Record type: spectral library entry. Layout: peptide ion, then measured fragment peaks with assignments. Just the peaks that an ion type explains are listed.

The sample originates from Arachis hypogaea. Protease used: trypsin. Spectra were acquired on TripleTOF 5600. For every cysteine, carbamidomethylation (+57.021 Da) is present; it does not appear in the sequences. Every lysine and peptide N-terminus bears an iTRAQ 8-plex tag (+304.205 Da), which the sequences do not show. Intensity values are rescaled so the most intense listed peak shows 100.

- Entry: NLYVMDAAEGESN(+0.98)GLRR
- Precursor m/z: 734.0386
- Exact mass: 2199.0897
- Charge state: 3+
        mz   Height %        Ion
================================
  104.0542        6.3 immonium M
  112.0875        7.2 immonium R-NH3
  136.0758       57.1 immonium Y
  175.1194       56.6         y1
  187.0713       10.1 internal DA
  305.2106        6.6  whole tag
  314.1982       10.8     y2-NH3
  327.2165        8.3 internal GLR
  391.2564        6.8         a1
  419.2549      100.0         b1
  484.3031       38.6     y4-NH3
  501.3278       77.1         y4
  504.3445       32.9         a2
  532.3409       91.3         b2
  599.3145        7.2     y5-NH3
  616.3545        9.7         y5
  667.4006       12.1         a3
  695.4008       80.2         b3
  703.3851       10.9         y6
  794.4706       37.1         b4
  872.4336       13.0     y8-NH3
  889.4571       13.5         y8
  925.5136        6.4         b5
 1040.5459       28.0         b6
 1111.5897        7.0         b7
 1160.5601       35.3        y11
 2200.0898       82.7  precursor
Match probability: 0.99